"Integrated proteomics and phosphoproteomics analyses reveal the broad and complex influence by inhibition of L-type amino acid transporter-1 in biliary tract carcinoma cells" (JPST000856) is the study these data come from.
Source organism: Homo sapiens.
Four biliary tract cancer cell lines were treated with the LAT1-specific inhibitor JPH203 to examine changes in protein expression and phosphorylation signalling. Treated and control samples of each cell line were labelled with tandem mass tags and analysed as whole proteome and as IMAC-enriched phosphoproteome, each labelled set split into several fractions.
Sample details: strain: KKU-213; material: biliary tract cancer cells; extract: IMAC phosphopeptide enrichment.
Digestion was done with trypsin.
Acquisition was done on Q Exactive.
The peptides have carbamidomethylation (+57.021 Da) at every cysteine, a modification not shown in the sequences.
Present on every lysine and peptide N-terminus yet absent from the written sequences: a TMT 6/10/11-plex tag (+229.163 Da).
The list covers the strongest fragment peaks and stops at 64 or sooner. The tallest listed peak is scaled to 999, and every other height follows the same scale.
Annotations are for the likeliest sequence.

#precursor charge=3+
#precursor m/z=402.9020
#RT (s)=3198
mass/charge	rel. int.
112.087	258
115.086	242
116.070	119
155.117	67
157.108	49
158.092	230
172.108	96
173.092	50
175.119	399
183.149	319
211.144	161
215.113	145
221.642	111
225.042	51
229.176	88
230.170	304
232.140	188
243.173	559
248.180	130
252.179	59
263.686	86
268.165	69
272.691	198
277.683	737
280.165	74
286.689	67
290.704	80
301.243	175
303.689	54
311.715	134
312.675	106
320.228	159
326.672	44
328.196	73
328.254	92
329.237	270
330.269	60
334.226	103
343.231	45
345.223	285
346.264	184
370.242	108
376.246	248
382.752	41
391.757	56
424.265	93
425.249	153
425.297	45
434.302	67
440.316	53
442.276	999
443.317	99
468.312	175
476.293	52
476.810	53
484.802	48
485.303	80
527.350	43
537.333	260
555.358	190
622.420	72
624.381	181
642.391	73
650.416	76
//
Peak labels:
| m/z | ion |
|---|---|
| 175.119 | y1 |
| 232.140 | y2 |
| 345.223 | y3 |
| 442.276 | y4 |
| 221.642 | y4(2+) |
| 555.358 | y5 |
| 329.237 | b1 |
| 243.173 | b2(2+) |
| 326.672 | b3(2+) |
| 157.108 | y1-18 |
| 158.092 | y1-17 |
| 215.113 | y2-17 |
| 328.196 | y3-17 |
| 424.265 | y4-18 |
| 425.249 | y4-17 |
| 624.381 | y6-98 |
| 468.312 | b2-17 |
| 277.683 | b3-98(2+) |
| 334.226 | b4-98(2+) |
| 382.752 | b5-98(2+) |
| 301.243 | a1 |
| 370.242 | prec-98(3+) |
| 183.149 | int LP-28 |
| 211.144 | int LP |
| 268.165 | int PLG |
| 112.087 | imm(R-17) |
| 230.170 | whole tag |
First choice: VRS[+79.9663]LPLGR
ID confidence: 0.99
Mass error: -0.6 ppm | Matched intensity: 64% | Cleavages seen: 7 of 7 | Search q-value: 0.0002 | Protein: Innate immunity activator protein (INAVA, Q3KP66) | Location: 614-621 | Protein's organism: Homo sapiens | Order not fixed by the main ion series: none